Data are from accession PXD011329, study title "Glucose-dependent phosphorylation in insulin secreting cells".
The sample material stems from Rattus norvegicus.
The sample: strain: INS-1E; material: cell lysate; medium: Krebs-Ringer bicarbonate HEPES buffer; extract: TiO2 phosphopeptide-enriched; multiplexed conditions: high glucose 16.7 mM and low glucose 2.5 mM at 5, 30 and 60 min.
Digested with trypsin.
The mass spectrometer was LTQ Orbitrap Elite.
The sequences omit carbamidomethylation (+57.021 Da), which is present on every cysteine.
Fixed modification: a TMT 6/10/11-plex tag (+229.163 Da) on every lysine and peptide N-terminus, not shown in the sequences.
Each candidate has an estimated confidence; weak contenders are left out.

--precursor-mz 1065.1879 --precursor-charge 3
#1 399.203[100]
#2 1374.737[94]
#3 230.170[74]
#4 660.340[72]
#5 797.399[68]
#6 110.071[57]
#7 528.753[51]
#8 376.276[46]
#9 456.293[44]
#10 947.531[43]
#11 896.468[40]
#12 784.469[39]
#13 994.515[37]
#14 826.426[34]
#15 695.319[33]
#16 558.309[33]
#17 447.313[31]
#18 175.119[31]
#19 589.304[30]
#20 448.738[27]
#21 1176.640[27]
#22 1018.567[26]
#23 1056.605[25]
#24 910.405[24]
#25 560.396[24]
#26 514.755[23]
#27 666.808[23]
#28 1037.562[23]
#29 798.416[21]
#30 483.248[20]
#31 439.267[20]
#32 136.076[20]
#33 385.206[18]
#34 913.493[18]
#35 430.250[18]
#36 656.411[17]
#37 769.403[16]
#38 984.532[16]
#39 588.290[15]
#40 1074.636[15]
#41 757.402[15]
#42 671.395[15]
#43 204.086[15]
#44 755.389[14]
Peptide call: ETEAHVCFEGLDSDPTGTAYGASIPLAR (confidence 99%)
Monoisotopic mass: 3192.5236 Da | Matched intensity: 67% | Bond coverage: 15 of 27 | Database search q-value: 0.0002 | Protein: Sulfite oxidase, mitochondrial (Suox, Q07116) | Protein's organism: Rattus norvegicus | Observed mass: 3192.542 Da | Order not shown by the fragments: E1-E3, F8-E9, L11-D14, P15-T16, G17-T18, G21-A22, S23-I24, P25-A27
Peaks accounted for:
#1 399.203[100] [b5++]
#2 1374.737[94] [y14+]
#3 230.170[74] [whole tag]
#4 660.340[72] [b4+]
#5 797.399[68] [b5+]
#6 110.071[57] [H immonium]
#7 528.753[51] [b7++]
#8 376.276[46] [none]
#9 456.293[44] [y4+]
#10 947.531[43] [y9+]
#11 896.468[40] [b6+]
#12 784.469[39] [y8+]
#13 994.515[37] [none]
#14 826.426[34] [none]
#15 695.319[33] [b10++]
#16 558.309[33] [none]
#17 447.313[31] [none]
#18 175.119[31] [y1+]
#19 589.304[30] [b3+]
#20 448.738[27] [b6++]
#21 1176.640[27] [y12+]
#22 1018.567[26] [y10+]
#23 1056.605[25] [none]
#24 910.405[24] [b14++]
#25 560.396[24] [none]
#26 514.755[23] [none]
#27 666.808[23] [b9++]
#28 1037.562[23] [none]
#29 798.416[21] [none]
#30 483.248[20] [none]
#31 439.267[20] [y4-NH3+]
#32 136.076[20] [Y immonium]
#33 385.206[18] [none]
#34 913.493[18] [none]
#35 430.250[18] [none]
#36 656.411[17] [y6+]
#37 769.403[16] [a5+]
#38 984.532[16] [none]
#39 588.290[15] [none]
#40 1074.636[15] [none]
#41 757.402[15] [none]
#42 671.395[15] [none]
#43 204.086[15] [none]
#44 755.389[14] [none]